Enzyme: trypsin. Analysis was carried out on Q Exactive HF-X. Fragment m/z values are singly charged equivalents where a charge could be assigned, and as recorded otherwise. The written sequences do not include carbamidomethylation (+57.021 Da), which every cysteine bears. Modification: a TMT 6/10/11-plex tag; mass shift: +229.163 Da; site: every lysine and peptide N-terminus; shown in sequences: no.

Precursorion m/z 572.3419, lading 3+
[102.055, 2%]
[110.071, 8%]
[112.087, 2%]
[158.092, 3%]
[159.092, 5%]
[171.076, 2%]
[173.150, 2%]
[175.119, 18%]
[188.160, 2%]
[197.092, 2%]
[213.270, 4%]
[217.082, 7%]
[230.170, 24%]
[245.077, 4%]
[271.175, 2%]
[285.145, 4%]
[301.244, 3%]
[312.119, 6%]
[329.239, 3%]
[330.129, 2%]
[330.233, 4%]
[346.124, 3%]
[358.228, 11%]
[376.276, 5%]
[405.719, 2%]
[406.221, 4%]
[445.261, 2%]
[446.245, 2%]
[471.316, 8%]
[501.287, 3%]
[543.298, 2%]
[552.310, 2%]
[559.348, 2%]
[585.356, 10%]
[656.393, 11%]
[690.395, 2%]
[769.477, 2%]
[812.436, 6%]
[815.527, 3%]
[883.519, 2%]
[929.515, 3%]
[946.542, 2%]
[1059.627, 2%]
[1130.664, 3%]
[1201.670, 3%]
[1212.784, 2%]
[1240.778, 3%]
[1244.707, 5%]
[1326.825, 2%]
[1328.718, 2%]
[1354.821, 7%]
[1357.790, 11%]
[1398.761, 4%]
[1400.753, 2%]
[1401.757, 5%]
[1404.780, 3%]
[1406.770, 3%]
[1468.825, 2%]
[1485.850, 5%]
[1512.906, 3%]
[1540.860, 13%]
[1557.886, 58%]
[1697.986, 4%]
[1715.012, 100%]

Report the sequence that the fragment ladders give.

For the precursor at m/z 572.3419 in charge state 3+, the neutral mass is 1714.004 Da.

y ions in order from the C-terminus, measured from water plus a proton (19.018):
y1 175.119: +156.101 = R
y? 946.542: +771.423 = a gap that this step does not resolve
y? 1059.627: +113.085 = L/I
y? 1130.664: +71.037 = A
y? 1244.707: +114.043 = N
y? 1357.790: +113.083 = L/I
What remains between the final y ion and the whole peptide (MH+)? 357.22 = Q with the terminal +229.16

The b ladder begins at 1.007 (a proton) and is read from the N-terminus:
b1 358.228: +357.221 = Q with the terminal +229.16
b2 471.316: +113.088 = L/I
b3 585.356: +114.040 = N
b4 656.393: +71.037 = A
b5 769.477: +113.084 = L/I
b6 883.519: +114.042 = N
b7 1240.778: +357.259 = K(+229.16)
b8 1354.821: +114.043 = N
Gap from the last b ion to MH+ - H2O: 342.18 = a mass that would fit R + W

b 1354.821 plus y 175.119 differs from the neutral mass plus two protons by 186.08 = W

Matched peptide: QLNALNKNWR. Calculated mass: 1714.004 Da. Caveat: nothing in these steps tells L from I.

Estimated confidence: 99%
Identified fragments: y1 at 175.119; y5 at 946.542; y6 at 1059.627; y7 at 1130.664; y8 at 1244.707; y9 at 1357.790; b1 at 358.228; b2 at 471.316; b3 at 585.356; b4 at 656.393; b5 at 769.477; b6 at 883.519; b7 at 1240.778; b8 at 1354.821; y1-NH3 at 158.092; y5-NH3 at 929.515; a1 at 330.233; a7 at 1212.784; a8 at 1326.825; precursor at 1715.012; imm R-NH3 at 112.087; imm W at 159.092; whole tag at 230.170